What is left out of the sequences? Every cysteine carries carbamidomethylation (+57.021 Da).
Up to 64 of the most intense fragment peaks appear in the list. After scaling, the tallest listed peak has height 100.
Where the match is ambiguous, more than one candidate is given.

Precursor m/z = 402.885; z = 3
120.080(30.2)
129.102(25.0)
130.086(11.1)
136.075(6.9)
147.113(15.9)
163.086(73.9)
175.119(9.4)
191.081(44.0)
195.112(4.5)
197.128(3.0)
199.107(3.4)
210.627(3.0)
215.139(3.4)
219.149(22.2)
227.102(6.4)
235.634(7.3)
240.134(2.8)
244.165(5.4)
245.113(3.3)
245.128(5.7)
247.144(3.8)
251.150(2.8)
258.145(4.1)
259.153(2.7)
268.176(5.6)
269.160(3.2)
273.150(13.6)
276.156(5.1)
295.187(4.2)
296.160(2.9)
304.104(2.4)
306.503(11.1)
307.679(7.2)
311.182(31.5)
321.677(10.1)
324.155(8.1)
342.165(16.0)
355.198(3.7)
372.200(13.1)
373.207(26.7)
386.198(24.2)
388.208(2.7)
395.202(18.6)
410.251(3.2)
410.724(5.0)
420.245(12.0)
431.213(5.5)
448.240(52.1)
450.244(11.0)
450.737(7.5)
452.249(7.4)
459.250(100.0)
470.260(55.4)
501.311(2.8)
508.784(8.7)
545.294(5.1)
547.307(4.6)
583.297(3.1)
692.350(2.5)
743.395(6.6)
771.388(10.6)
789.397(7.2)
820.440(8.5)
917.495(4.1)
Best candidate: [Carbamyl]-FVPGRHPPEK
Match probability: 99%
Elemental formula: C55H83N17O14
Theoretical neutral mass: 1205.6305 Da
Protein match: Heat shock 70 kDa protein 12B (HSPA12B, Q96MM6)
Taxon: Homo sapiens
Residues the ladder does not order: G4-H6
Assignments: 459.250 y8(2+), 163.086 a1, 470.260 y4, 448.240 internal-PGRH, 191.081 b1, 311.182 internal-PGR, 120.080 F immonium, 373.207 y3, 129.102 y1-H2O, 147.113 y1, 306.503 y8(3+), 130.086 y1-NH3, 450.244 y8-H2O(2+), 508.784 y9(2+), 820.440 y7, 324.155 internal-PPE, 450.737 y8-NH3(2+), 452.249 y4-H2O, 235.634 y4(2+), 227.102 internal-PE, 276.156 y2, 545.294 internal-PGRHP, 410.724 y7(2+), 195.112 internal-PP, 917.495 y8, 258.145 y2-H2O, 355.198 y3-H2O, 199.107 internal-PE-CO, 410.251 internal-VPGR, 583.297 b5-NH3, 197.128 internal-VP

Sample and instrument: The biological material was derived from Homo sapiens. Recorded for this sample: clinical group: histologically normal; time: fetal; material: testis; extract: basic reversed-phase peptide fractionation; method: basic reversed-phase fractionation, LTQ Orbitrap Elite; fraction: 23. Enzyme: trypsin. Precursors were fragmented using HCD.